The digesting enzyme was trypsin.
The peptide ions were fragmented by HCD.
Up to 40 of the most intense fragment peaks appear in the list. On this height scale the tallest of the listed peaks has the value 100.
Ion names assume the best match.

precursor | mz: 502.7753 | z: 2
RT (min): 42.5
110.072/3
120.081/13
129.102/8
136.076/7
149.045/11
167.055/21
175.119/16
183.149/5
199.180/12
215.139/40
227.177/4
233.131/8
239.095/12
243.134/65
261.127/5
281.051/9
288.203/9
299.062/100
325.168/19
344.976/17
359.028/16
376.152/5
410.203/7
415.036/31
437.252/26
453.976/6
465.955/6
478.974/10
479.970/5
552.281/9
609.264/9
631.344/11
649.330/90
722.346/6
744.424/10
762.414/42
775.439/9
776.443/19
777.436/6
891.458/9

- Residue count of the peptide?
  Length: 8 residues.

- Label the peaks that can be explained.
  649.330 y5 | 243.134 b2 | 762.414 y6 | 215.139 a2 | 437.252 y3 | 325.168 y5^2+ | 175.119 y1 | 891.458 y7 | 552.281 y4 | 136.076 imm(Y) | 376.152 PDY internal

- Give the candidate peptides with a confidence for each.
  LELPDYVR - 99%

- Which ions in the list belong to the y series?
  y1, y3, y4, y5, y6 and y7.

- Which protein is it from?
  FIGNL1-interacting regulator of recombination and mitosis (FIRRM, Q9NSG2), residues 659 to 666.

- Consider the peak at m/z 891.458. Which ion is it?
  You are looking at y7 at m/z 891.458, which corresponds to the last 7 residues (ELPDYVR), charge 1+.